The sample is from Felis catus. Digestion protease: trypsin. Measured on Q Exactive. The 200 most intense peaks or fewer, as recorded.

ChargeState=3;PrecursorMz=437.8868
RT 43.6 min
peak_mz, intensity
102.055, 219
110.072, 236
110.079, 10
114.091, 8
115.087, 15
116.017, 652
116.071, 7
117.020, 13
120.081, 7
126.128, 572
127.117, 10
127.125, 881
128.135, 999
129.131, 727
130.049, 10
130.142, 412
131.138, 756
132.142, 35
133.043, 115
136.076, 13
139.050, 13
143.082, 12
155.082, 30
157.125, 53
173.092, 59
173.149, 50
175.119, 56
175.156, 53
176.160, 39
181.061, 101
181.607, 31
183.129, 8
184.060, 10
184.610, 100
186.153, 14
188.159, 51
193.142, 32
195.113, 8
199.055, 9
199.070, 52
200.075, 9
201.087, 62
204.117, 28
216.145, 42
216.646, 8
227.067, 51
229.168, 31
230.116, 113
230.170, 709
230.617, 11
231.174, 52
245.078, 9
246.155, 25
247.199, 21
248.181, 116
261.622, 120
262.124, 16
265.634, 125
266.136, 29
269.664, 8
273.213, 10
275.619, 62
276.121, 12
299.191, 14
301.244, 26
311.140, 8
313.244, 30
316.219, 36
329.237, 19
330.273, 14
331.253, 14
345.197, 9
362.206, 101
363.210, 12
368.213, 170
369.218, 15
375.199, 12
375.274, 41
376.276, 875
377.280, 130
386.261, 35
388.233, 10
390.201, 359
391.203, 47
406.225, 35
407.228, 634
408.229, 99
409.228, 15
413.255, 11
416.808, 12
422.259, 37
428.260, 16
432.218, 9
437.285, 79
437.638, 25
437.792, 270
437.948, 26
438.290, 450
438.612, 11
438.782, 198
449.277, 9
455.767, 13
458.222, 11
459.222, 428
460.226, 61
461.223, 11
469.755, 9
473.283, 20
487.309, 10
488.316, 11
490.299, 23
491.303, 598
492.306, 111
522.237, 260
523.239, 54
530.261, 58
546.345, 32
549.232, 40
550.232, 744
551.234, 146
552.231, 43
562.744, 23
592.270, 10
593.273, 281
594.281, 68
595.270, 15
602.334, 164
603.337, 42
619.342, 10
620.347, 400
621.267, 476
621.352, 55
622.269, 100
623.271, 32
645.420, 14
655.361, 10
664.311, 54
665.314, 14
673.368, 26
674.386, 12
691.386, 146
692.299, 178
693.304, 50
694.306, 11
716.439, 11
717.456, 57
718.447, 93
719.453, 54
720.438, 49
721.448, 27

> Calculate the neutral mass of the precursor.
It is 1310.639 Da, since (m/z − 1.00728) × 3 gives that value.

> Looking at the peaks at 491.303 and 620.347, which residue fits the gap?
The spacing comes out at 129.044. That corresponds to glutamate (E), residue mass 129.043.

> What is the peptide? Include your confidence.
[TMT6plex]-C[Carbamidomethyl]C[Carbamidomethyl]AAEDK[TMT6plex]
Chance of being right: 0.99
Could also be: -

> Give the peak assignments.
102.055 imm E; 115.087 internal AA-CO; 126.128 reporter; 127.125 reporter; 128.135 reporter; 129.131 reporter; 130.142 reporter; 131.138 reporter; 132.142 reporter iso1; 133.043 imm C(cam); 143.082 internal AA; 173.092 internal AE-CO; 201.087 internal AE; 227.067 internal ED-H2O; 230.170 tag ion; 231.174 tag ion iso1; 245.078 internal ED; 246.155 y2++; 362.206 a1; 363.210 a1 iso1; 376.276 y1; 377.280 y1 iso1; 390.201 b1; 391.203 b1 iso1; 491.303 y2; 492.306 y2 iso1; 522.237 a2; 523.239 a2 iso1; 550.232 b2; 551.234 b2 iso1; 593.273 a3; 594.281 a3 iso1; 602.334 y3-H2O; 603.337 y3-H2O iso1; 620.347 y3; 621.267 b3; 621.352 y3 iso1; 622.269 b3 iso1; 623.271 b3 iso2; 664.311 a4; 665.314 a4 iso1; 673.368 y4-H2O; 691.386 y4; 692.299 b4; 693.304 b4 iso1; 694.306 b4 iso2

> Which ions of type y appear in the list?
y1, y2, y3 and y4.

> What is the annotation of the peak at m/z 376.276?
For m/z 376.276, the assignment is y1: the last residue (K), charge 1+.